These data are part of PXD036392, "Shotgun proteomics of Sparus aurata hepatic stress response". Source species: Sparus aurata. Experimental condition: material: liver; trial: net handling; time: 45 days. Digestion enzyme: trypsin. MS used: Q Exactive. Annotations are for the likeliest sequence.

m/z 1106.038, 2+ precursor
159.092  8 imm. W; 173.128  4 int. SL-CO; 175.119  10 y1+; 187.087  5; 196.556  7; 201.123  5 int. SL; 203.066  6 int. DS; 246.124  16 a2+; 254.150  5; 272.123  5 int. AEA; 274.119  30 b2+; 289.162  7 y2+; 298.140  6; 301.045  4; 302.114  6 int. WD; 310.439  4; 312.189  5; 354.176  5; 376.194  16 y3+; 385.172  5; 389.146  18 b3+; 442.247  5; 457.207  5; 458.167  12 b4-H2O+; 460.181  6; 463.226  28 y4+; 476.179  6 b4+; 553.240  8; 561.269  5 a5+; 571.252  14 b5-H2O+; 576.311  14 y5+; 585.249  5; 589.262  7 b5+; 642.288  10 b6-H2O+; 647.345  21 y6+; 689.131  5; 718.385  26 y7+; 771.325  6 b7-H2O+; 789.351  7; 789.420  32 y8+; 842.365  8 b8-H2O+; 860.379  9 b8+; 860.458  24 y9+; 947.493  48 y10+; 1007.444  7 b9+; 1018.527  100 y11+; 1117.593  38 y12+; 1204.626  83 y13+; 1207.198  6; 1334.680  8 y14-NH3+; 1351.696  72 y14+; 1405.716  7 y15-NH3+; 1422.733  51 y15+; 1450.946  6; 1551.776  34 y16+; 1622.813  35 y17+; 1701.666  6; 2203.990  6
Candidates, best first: {"SWDSLAEAFSVASAAAALSSNR": "99%"}
Calculated mass: 2210.0604 Da
Backbone bonds with an ion: 20 of 21
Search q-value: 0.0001
From protein: Dolichyl-diphosphooligosaccharide--protein glycosyltransferase subunit 2 (RPN2, A0A671Z421)
Measured neutral mass: 2210.061 Da